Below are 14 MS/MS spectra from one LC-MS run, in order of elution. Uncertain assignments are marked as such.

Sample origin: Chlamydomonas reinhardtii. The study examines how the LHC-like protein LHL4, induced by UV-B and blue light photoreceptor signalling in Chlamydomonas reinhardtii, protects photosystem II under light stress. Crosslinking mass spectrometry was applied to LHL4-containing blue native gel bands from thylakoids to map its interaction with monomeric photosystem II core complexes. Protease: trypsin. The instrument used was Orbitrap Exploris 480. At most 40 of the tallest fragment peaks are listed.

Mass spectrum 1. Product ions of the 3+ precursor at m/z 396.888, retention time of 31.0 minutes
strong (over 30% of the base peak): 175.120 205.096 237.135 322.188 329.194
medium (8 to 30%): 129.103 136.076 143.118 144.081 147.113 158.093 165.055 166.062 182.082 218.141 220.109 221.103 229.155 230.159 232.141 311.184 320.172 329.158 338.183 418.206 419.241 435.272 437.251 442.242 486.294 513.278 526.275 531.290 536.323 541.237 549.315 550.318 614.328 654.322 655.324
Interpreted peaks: none made
Putative peptide: unidentified

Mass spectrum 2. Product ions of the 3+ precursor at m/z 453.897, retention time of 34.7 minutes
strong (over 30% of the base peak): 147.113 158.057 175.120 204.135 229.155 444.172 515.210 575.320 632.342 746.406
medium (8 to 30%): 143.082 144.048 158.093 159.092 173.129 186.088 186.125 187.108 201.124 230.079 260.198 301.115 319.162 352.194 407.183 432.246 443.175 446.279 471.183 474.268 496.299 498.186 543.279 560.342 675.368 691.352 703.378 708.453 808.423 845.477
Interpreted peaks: 746.406 is y7; 204.135 is y2; 147.113 is y1; 515.210 is b5; 444.172 is b4; 675.368 is y6; 432.246 is y4; 319.162 is y3; 187.108 is a2; 845.477 is y8; 560.342 is y5; 301.115 is DNA internal; 498.186 is b5-NH3; 186.125 is y2-H2O
Putative peptide: (+26.02)-TSDNAVADKIDGK 0.90
Matched intensity: 39%

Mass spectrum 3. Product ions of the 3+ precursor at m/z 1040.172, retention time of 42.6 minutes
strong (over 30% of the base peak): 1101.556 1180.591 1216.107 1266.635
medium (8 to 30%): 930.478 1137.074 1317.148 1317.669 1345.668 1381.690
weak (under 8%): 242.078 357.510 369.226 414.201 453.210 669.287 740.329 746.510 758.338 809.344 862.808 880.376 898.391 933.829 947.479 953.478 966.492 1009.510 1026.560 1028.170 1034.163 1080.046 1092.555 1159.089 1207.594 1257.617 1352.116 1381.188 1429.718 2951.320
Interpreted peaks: 1101.556 is y22^2; 1180.591 is y24^2; 1266.635 is y26^2; 1216.107 is y25^2; 1137.074 is y23^2; 930.478 is y18^2; 1317.148 is y27^2; 1345.668 is y28^2; 1381.690 is y29^2 isotope; 953.478 is y30^3; 898.391 is b11-H2O; 369.226 is y3; 758.338 is b9; 1257.617 is y26-H2O^2; 1381.188 is y29^2; 1009.510 is y20^2; 242.078 is b3-H2O; 1429.718 is y30^2; 1092.555 is y22-H2O^2; 1034.163 is parent-NH3^3; 1207.594 is y25-NH3^2; 669.287 is b8-H2O; 740.329 is b9-H2O
Putative peptide: GDSPAGTTASAPSSAPSSSSTTTTSSTPLRPPR picked at isotope +1 0.90
Chemical formula: C126H209N39O53
Matched intensity: 82%

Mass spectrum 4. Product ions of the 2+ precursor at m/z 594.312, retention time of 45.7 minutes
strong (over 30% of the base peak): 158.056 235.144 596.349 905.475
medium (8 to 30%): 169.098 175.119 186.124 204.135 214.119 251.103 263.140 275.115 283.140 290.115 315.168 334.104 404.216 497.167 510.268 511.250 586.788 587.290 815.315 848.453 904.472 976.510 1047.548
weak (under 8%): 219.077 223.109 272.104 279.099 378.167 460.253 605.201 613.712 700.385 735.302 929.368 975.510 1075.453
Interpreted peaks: 214.119 is b3; 175.119 is y1; 186.124 is a3; 460.253 is y4
Putative peptide: AAAAGFE(-18.01)KGIDR 0.35

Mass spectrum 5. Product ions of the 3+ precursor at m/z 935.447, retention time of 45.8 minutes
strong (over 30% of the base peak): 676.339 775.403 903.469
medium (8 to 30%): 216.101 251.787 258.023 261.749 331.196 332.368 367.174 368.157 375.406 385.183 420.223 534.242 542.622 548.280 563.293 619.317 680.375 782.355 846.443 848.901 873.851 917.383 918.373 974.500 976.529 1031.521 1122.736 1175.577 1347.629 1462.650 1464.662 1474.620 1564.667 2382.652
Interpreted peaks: 676.339 is y8; 903.469 is y11; 775.403 is y9; 548.280 is y6; 1031.521 is y13; 1175.577 is y15; 1347.629 is y17; 680.375 is b6; 619.317 is y7; 1462.650 is y18; 846.443 is y10; 563.293 is b5-H2O; 368.157 is b3-NH3; 420.223 is y4; 385.183 is b3; 976.529 is b10-H2O; 367.174 is b3-H2O; 974.500 is y12; 782.355 is y19^2
Putative peptide: QQQPVVSAGVTSGTDGDGSGAGAVGAGAASSR picked at isotope +2 0.90
Chemical formula: C111H184N38O47
Matched intensity: 66%

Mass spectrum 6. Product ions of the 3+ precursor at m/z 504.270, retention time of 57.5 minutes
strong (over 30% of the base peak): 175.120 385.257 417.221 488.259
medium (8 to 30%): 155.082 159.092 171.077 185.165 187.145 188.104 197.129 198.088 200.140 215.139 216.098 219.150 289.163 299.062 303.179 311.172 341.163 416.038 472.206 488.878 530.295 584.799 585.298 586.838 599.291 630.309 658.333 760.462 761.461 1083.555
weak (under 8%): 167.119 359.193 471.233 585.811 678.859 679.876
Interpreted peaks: 488.259 is y4; 175.120 is y1; 417.221 is y3; 188.104 is a2; 216.098 is b2; 599.291 is y5; 198.088 is b2-H2O; 1083.555 is y9; 311.172 is b3-H2O; 197.129 is TI-H2O internal; 215.139 is TI internal; 303.179 is y2; 187.145 is TI-CO internal; 471.233 is y4-NH3
Putative peptide: NTIVKNLEE(-18.01)ANQR 0.80 / NTIVKNLE(-18.01)EANQR 0.10
The site of the modification is ambiguous.

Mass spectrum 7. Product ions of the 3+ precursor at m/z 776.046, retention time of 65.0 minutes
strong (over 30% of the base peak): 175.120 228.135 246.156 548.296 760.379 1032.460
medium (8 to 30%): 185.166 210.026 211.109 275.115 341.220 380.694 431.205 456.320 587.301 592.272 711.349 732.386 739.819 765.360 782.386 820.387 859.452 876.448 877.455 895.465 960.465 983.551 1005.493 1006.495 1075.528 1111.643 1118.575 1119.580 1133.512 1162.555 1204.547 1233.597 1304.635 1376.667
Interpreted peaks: 1032.460 is y9; 175.120 is y1; 895.465 is b9; 782.386 is b8; 820.387 is y7; 1133.512 is y10; 592.272 is y5; 341.220 is IVQ internal; 877.455 is b9-H2O; 1204.547 is y11; 711.349 is b7; 765.360 is b8-NH3
Putative peptide: NNKGSVE(-18.01)AIVQATPDEVSSENR 0.25 / NNKGS(-18.01)VEAIVQATPDEVSSENR 0.10
The site of the modification is ambiguous.

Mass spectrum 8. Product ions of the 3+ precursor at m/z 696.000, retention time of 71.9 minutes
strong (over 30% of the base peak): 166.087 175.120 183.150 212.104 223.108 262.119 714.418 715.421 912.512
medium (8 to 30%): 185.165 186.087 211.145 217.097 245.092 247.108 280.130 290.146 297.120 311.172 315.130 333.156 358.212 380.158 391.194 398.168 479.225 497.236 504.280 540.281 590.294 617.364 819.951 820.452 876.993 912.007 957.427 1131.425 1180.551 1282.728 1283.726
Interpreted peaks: 166.087 is y1; 262.119 is y3-H2O; 223.108 is y2; 497.236 is b5-H2O; 398.168 is b4-H2O; 590.294 is y6; 315.130 is b3; 297.120 is b3-H2O; 311.172 is PNV internal; 957.427 is b9; 280.130 is y3; 540.281 is PLTNN internal
Putative peptide: EGQTVQADQPLTNNPNVGGF 0.90
Chemical formula: C88H136N26O33
Matched intensity: 36%
Specificity: one end was not made by the enzyme

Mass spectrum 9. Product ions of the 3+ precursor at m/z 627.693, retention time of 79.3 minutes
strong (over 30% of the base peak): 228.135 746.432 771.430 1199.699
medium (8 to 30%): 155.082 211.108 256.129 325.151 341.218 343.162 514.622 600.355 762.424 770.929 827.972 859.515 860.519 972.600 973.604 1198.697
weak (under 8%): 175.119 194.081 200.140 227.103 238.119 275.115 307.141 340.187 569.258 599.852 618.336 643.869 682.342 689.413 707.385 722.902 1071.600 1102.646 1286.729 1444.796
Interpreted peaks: 228.135 is b2; 746.432 is y6; 211.108 is b2-NH3; 1198.697 is y10; 859.515 is y7; 770.929 is y14^2; 343.162 is PGTS internal; 341.218 is b3; 155.082 is PG internal; 972.600 is y8; 256.129 is PGT internal; 340.187 is PEL internal; 227.103 is PE internal; 599.852 is y10^2; 569.258 is PGTSPE internal; 200.140 is a2; 238.119 is PGT-H2O internal; 689.413 is y5
Putative peptide: VQLPGTSPELLGKFRE(-18.01)K 0.35

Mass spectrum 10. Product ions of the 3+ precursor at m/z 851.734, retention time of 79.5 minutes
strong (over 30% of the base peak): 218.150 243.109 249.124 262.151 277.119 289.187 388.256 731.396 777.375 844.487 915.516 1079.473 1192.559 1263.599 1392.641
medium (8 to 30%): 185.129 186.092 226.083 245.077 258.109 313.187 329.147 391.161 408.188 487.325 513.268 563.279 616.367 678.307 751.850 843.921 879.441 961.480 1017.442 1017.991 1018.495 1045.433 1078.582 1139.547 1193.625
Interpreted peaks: none made
Putative peptide: unidentified

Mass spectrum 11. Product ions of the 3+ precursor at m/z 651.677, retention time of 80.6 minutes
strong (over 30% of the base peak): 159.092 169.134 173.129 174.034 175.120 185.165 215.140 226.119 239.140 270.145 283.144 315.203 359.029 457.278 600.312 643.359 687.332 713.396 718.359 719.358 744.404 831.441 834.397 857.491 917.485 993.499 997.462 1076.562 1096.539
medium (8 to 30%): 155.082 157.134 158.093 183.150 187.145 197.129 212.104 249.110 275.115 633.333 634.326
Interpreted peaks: none made
Putative peptide: none found

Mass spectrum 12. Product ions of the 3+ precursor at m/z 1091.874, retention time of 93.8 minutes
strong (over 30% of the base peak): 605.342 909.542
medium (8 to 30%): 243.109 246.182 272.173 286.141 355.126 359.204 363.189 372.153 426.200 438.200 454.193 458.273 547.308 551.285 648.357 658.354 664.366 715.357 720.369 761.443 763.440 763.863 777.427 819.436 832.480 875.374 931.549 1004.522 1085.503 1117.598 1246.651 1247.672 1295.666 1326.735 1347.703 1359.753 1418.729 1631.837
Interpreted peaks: 605.342 is y5; 359.204 is y3; 720.369 is y6; 875.374 is b8; 1004.522 is y9; 1418.729 is y13; 1631.837 is y16; 1117.598 is y10; 819.436 is y7; 1347.703 is y12; 272.173 is y2; 1295.666 is y26-NH3^2; 458.273 is y4; 1246.651 is y11; 286.141 is AVN(+0.98) internal; 1085.503 is b10; 763.863 is b15-NH3^2
Putative peptide: AAEYMTHAPLGSLNSVGGVATEINAVN(+0.98)FVSPR 0.90
Chemical formula: C143H225N39O47S
Matched intensity: 43%

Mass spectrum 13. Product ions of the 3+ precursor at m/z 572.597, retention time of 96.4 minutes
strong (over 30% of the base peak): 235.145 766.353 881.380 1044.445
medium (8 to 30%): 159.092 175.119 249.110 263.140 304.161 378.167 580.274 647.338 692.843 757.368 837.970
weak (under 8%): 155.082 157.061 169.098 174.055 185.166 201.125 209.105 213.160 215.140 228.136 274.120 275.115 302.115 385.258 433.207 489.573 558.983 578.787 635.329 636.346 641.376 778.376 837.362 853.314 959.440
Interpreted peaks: none made
Putative peptide: unknown

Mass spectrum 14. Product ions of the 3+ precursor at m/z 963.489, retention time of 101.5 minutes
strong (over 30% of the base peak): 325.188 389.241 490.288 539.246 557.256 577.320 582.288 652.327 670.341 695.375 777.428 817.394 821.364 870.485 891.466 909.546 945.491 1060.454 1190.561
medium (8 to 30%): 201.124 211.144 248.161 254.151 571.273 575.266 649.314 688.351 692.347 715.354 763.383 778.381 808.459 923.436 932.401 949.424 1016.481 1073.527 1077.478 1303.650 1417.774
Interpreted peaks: 1060.454 is y11-NH3; 821.364 is y9; 1190.561 is y12; 582.288 is PVQAGE internal; 325.188 is PVQ internal; 891.466 is b8; 539.246 is y11^2; 652.327 is y13^2; 1303.650 is y13; 1077.478 is y11; 248.161 is y2; 778.381 is b7; 649.314 is y7; 949.424 is y10; 932.401 is y10-NH3
Putative peptide: IVAEMYALPVQAGEILIQQGDSGDAATK 0.90
Chemical formula: C126H206N32O43S
Matched intensity: 36%